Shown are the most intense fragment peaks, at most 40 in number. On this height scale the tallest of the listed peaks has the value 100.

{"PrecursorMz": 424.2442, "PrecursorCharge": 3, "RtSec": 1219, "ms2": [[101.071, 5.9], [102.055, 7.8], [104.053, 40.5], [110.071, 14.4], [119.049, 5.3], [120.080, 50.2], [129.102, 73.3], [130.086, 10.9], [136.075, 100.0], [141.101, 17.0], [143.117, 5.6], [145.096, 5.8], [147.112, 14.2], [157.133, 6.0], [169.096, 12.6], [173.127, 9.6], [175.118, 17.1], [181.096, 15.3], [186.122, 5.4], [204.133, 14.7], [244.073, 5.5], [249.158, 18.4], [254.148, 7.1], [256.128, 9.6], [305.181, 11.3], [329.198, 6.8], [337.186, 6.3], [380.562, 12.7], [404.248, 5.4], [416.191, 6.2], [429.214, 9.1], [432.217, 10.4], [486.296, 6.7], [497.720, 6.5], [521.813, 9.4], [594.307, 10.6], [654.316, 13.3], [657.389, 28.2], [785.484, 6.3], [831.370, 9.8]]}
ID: MPASVKPGVVTGK
Match confidence: 0.99
PTMs: none; Formula: C56H99N15O16S; Calculated mass: 1269.7115 Da; Share of listed intensity explained: 42%; Backbone bonds with an ion: 9 of 12; Measured neutral mass: 1269.711 Da
Peak annotations: 104.053: imm(M), 129.102: y1-H2O, 130.086: y1-NH3, 147.112: y1, 186.122: y2-H2O, 204.133: y2, 254.148: int(PGV), 256.128: int(PAS), 305.181: y3, 329.198: y7++, 380.562: y12+++, 404.248: y4, 486.296: y10++, 521.813: y11++, 657.389: y7, 785.484: y8

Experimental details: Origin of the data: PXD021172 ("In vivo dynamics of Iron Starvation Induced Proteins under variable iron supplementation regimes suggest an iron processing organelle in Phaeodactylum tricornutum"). Taxon: Phaeodactylum tricornutum. Sample conditions: material: cells. Digestion of the proteins employed trypsin. The instrument used was Q Exactive Plus.